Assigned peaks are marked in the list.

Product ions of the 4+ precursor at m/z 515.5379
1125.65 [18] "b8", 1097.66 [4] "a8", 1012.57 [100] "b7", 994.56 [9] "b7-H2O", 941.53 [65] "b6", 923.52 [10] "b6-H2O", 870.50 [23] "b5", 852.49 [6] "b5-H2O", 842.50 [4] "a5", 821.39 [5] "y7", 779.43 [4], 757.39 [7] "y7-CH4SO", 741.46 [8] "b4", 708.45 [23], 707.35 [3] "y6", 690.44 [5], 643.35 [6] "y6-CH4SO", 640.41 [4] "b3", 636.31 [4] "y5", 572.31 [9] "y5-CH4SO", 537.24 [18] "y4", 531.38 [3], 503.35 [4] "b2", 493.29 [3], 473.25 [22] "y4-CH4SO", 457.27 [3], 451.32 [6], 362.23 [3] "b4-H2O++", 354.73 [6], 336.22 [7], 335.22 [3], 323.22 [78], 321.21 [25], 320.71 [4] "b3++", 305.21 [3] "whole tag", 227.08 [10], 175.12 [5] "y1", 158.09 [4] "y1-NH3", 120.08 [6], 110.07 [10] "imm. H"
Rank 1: (+304.21)-VVHTEAALINAVNM(+15.99)TR, 99%
Mods: a TMTpro tag on the N-terminus and oxidation on M14 | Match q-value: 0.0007 | Measured neutral mass: 2058.122 Da

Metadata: The proteins were cleaved with trypsin. MS used: Orbitrap Exploris 480. These are deconvoluted peaks, so an ion of higher charge, the precursor included, can appear at its 1+ m/z.